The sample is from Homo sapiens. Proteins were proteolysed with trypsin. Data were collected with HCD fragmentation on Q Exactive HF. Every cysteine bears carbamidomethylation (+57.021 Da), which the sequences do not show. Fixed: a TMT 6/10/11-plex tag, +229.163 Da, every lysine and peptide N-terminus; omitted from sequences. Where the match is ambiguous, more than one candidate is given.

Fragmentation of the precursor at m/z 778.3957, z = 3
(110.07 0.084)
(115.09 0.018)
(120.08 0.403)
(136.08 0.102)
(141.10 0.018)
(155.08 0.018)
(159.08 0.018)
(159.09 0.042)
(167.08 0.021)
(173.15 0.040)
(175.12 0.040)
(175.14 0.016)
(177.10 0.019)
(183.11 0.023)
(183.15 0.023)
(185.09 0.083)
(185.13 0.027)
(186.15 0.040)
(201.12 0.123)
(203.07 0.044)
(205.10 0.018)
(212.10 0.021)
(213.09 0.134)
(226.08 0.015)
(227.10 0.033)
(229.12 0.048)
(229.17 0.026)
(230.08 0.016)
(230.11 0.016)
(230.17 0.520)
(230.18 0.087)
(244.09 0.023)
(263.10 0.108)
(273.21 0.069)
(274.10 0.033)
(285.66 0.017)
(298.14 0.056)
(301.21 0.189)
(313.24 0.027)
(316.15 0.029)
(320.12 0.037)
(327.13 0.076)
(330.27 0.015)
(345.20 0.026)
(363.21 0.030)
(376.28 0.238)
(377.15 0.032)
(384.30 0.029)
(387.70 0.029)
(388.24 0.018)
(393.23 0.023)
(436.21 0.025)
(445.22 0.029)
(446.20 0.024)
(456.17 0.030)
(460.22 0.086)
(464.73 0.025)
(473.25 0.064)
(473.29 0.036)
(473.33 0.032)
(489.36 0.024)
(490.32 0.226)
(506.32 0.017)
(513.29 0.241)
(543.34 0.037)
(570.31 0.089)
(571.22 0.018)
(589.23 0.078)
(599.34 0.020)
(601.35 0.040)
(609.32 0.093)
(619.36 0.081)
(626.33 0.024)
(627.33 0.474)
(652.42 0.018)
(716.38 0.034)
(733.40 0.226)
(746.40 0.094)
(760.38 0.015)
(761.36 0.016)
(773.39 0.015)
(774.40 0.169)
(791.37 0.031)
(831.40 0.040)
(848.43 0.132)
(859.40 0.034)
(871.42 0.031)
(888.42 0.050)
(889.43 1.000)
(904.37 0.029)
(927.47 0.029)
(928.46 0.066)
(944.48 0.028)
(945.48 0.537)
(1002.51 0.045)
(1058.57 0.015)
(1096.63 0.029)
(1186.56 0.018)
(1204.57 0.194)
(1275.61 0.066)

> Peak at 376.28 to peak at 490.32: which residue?
Between the peaks lies a gap of 114.04, matching asparagine (N), for which the residue mass is 114.04.

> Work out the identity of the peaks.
{"y1 +K": 376.28, "y2 +N": 490.32, "y3 +E": 619.36, "y4 +N": 733.40, "y5 +D": 848.43, "y6 +P": 945.48, "y6^2": 473.25, "y7 +L": 1058.57, "b1 +A": 301.21, "b3 +PD": 513.29, "b4 +G": 570.31, "b5 +G": 627.33, "b6 +F": 774.40, "b7 +D": 889.43, "b8 +L": 1002.51, "b10 +SD": 1204.57, "b11 +A": 1275.61, "y2-NH3": 473.29, "y3-H2O": 601.35, "y4-NH3": 716.38, "y5-NH3": 831.40, "y6-H2O": 927.47, "y6-NH3": 928.46, "y6-NH3^2": 464.73, "b5-H2O": 609.32, "b7-H2O": 871.42, "b10-H2O": 1186.56, "a1": 273.21, "a5": 599.34, "a6": 746.40, "int GF-CO": 177.10, "int LS-H2O": 183.11, "int PD-CO": 185.09, "int AL": 185.13, "int LS": 201.12, "int SD": 203.07, "int GF": 205.10, "int PD": 213.09, "int NE-H2O": 226.08, "int DL": 229.12, "int DN": 230.08, "int NE": 244.09, "int FD": 263.10, "int SDA": 274.10, "int DLS-H2O": 298.14, "int DLS": 316.15, "int GFD": 320.12, "int PDN": 327.13, "int DGGF": 377.15, "int PDNE": 456.17, "int PDGGFD": 589.23, "imm(F)": 120.08, "cleaved tag": 230.17}

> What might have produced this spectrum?
APDGGFDLSDALPDNENK
ID confidence: 0.99